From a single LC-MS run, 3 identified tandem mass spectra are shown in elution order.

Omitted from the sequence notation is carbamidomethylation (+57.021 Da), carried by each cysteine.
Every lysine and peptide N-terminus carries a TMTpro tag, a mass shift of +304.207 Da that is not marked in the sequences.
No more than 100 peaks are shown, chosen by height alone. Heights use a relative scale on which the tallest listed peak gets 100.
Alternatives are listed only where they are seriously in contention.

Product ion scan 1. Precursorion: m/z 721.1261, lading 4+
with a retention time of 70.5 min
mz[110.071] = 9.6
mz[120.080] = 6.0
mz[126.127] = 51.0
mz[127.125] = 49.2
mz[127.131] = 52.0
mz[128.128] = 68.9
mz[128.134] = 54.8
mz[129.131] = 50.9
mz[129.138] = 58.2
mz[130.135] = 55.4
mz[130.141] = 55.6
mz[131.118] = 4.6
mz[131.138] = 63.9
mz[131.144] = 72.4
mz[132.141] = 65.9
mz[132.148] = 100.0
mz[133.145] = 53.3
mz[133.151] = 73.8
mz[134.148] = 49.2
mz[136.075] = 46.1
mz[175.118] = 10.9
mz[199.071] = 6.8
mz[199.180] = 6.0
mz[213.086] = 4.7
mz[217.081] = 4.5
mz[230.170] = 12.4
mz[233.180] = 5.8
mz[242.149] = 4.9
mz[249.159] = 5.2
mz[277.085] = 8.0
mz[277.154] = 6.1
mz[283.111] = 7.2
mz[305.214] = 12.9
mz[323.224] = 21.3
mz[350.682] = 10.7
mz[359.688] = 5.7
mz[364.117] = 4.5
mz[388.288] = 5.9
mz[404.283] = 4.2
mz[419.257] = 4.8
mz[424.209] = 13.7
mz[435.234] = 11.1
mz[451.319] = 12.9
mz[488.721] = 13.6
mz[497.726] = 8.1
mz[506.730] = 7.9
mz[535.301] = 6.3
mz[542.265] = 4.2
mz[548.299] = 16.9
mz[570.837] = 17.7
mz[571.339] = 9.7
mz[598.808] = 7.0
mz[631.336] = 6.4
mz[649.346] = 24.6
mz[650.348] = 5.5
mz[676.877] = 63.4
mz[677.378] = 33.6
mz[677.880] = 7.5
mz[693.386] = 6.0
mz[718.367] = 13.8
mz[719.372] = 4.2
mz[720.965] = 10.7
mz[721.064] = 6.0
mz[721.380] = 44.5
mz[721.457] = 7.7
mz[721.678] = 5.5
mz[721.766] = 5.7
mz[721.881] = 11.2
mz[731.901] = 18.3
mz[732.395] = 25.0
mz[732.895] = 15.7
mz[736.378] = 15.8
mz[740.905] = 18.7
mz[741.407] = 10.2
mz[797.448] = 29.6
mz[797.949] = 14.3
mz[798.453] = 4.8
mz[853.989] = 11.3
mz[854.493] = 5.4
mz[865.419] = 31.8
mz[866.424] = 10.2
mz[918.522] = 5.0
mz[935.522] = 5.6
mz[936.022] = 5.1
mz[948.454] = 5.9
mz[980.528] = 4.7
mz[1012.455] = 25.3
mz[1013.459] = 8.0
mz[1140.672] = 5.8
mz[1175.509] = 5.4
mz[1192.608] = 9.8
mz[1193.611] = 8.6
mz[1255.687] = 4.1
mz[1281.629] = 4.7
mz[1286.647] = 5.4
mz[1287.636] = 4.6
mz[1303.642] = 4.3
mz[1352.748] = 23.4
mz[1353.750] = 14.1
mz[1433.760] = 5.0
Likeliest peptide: GGETSEM(ox)YLIQPDSSVKPYR, 99%
Interpreted peaks: 132.148 [reporter], 133.151 [reporter], 131.144 [reporter], 128.128 [reporter], 132.141 [reporter], 131.138 [reporter], 676.877 [y9 2+], 129.138 [reporter], 130.141 [reporter], 130.135 [reporter], 128.134 [reporter], 133.145 [reporter], 127.131 [reporter], 126.127 [reporter], 129.131 [reporter], 127.125 [reporter], 134.148 [reporter], 136.075 [imm Y], 677.378 [y9 2+ iso1], 865.419 [b6], 797.448 [y11 2+], 1012.455 [b7], 732.395 [y10-NH3 2+], 649.346 [b4], 1352.748 [y9], 740.905 [y10 2+], 731.901 [y10-H2O 2+], 570.837 [y7 2+], 548.299 [b3], 736.378 [b5], 732.895 [y10-NH3 2+ iso1], 797.949 [y11 2+ iso1], 1353.750 [y9 iso1], 718.367 [b5-H2O], 305.214 [tag ion], 853.989 [y12 2+], 435.234 [y3], 175.118 [y1], 866.424 [b6 iso1], 741.407 [y10 2+ iso1], 571.339 [y7 2+ iso1], 277.085 [internal EM(ox)], 1013.459 [b7 iso1], 677.880 [y9 2+ iso2], 199.071 [internal SE-H2O], 631.336 [b4-H2O], 277.154 [internal YL], 948.454 [b7-CH4SO], 1140.672 [y7], 935.522 [y13 2+], 650.348 [b4 iso1], 854.493 [y12 2+ iso1], 1175.509 [b8], 249.159 [internal YL-CO], 936.022 [y13 2+ iso1], 918.522 [internal PDSSVK], 242.149 [internal IQ], 798.453 [y11 2+ iso2], 419.257 [b2], 213.086 [internal PD], 217.081 [internal SE], 364.117 [internal SEM(ox)], 719.372 [b5-H2O iso1], 1255.687 [y8]

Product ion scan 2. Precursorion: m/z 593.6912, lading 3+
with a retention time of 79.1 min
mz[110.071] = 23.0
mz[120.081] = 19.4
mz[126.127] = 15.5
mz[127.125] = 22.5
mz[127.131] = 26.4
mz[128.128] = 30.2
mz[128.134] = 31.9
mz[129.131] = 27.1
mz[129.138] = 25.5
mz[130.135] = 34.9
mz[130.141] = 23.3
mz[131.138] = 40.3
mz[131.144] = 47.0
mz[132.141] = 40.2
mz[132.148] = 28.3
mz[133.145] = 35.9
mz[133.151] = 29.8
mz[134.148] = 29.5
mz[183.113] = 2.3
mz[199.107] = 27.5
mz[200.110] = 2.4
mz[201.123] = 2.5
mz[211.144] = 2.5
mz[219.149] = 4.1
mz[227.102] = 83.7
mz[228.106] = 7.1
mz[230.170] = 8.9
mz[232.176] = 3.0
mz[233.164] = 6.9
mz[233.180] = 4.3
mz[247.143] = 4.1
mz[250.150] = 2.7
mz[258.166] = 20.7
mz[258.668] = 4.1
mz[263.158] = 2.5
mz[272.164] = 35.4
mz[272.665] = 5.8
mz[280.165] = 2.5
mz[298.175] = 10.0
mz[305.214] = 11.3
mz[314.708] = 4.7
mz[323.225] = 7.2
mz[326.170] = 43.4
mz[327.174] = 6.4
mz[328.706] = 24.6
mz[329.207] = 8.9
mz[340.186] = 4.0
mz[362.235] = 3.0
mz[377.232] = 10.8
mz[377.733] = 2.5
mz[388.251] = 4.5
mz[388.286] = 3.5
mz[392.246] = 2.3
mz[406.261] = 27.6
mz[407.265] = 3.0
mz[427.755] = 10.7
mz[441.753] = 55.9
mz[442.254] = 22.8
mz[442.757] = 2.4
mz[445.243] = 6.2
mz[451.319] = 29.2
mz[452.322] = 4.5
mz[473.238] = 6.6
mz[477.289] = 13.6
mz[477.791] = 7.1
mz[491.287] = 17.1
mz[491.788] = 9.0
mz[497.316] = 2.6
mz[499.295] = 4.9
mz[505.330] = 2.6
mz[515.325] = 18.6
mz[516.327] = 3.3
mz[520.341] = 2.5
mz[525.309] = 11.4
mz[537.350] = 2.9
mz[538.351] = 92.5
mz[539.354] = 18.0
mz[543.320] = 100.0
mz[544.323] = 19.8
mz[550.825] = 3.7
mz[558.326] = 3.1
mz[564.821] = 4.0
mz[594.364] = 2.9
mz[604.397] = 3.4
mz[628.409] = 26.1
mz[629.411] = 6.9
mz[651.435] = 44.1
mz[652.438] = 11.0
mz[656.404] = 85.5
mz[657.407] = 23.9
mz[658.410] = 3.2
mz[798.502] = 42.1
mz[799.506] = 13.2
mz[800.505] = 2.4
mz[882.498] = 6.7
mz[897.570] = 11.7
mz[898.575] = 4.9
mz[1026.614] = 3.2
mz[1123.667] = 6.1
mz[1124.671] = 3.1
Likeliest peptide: THLPEVFLSK, 99%
Interpreted peaks: 543.320 [b2], 538.351 [y2], 656.404 [b3], 227.102 [internal PE], 441.753 [b5 2+], 131.144 [reporter], 651.435 [y3], 326.170 [internal PEV], 798.502 [y4], 131.138 [reporter], 132.141 [reporter], 133.145 [reporter], 272.164 [b2 2+], 130.135 [reporter], 128.134 [reporter], 128.128 [reporter], 133.151 [reporter], 134.148 [reporter], 451.319 [y1], 132.148 [reporter], 406.261 [b1], 199.107 [internal PE-CO], 129.131 [reporter], 127.131 [reporter], 628.409 [a3], 129.138 [reporter], 328.706 [b3 2+], 657.407 [b3 iso1], 130.141 [reporter], 110.071 [imm H], 442.254 [b5 2+ iso1], 127.125 [reporter], 544.323 [b2 iso1], 120.081 [imm F], 515.325 [a2], 539.354 [y2 iso1], 491.287 [b6 2+], 126.127 [reporter], 799.506 [y4 iso1], 897.570 [y5], 525.309 [b2-H2O], 305.214 [tag ion], 652.438 [y3 iso1], 377.232 [b4 2+], 491.788 [b6 2+ iso1], 329.207 [b3 2+ iso1], 228.106 [internal PE iso1], 629.411 [a3 iso1], 882.498 [b5], 473.238 [internal PEVF], 327.174 [internal PEV iso1], 1123.667 [y7], 272.665 [b2 2+ iso1], 898.575 [y5 iso1], 452.322 [y1 iso1], 219.149 [internal VF-CO], 247.143 [internal VF], 340.186 [internal LPE], 564.821 [b7 2+], 516.327 [a2 iso1], 658.410 [b3 iso2], 1026.614 [y6], 1124.671 [y7 iso1], 407.265 [b1 iso1], 211.144 [internal LP], 201.123 [internal LS], 520.341 [y2-H2O], 377.733 [b4 2+ iso1], 263.158 [b2-H2O 2+], 800.505 [y4 iso2], 442.757 [b5 2+ iso2], 200.110 [internal PE-CO iso1], 183.113 [internal LS-H2O]

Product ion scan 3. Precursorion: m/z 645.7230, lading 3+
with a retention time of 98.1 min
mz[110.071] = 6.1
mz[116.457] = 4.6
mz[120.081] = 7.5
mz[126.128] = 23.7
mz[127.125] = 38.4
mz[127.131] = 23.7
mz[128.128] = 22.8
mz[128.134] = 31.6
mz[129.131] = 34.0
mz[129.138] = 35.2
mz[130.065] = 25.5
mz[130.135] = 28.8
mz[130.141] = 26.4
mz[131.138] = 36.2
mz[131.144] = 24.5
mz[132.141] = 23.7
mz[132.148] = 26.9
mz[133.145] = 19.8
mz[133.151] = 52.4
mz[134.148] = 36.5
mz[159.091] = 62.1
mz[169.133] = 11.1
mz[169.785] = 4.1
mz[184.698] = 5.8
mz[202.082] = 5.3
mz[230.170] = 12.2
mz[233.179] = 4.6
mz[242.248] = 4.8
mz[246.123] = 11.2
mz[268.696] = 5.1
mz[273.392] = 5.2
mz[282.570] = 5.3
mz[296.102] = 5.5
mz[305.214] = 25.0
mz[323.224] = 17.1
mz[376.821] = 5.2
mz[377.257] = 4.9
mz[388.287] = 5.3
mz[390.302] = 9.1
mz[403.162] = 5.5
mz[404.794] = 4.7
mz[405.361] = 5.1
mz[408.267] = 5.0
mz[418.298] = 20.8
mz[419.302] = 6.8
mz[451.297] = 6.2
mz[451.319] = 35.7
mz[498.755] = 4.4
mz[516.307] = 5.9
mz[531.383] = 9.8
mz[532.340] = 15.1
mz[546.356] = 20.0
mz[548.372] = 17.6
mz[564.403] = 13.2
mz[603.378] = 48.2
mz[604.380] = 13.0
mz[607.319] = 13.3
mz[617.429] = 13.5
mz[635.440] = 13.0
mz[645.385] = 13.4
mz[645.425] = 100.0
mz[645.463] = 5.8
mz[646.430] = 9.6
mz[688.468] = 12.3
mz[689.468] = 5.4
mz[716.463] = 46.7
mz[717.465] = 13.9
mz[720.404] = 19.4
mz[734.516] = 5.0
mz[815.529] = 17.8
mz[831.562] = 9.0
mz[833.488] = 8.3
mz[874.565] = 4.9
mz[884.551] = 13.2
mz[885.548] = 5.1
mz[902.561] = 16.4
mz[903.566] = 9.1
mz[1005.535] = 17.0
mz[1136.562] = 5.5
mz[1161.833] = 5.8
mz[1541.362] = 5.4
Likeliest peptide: AACLLDGVPVALK, 99%
Interpreted peaks: 133.151 [reporter], 127.125 [reporter], 134.148 [reporter], 131.138 [reporter], 451.319 [y1], 129.138 [reporter], 129.131 [reporter], 128.134 [reporter], 130.135 [reporter], 132.148 [reporter], 130.141 [reporter], 305.214 [tag ion], 131.144 [reporter], 132.141 [reporter], 126.128 [reporter], 127.131 [reporter], 128.128 [reporter], 133.145 [reporter], 720.404 [b4], 1005.535 [b7], 617.429 [y3-H2O], 607.319 [b3], 564.403 [y2], 635.440 [y3], 831.562 [y5], 833.488 [b5]

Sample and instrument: Derived from Homo sapiens. Proteins were cut into peptides with trypsin. The instrument was Orbitrap Exploris 480, and the fragmentation method was HCD.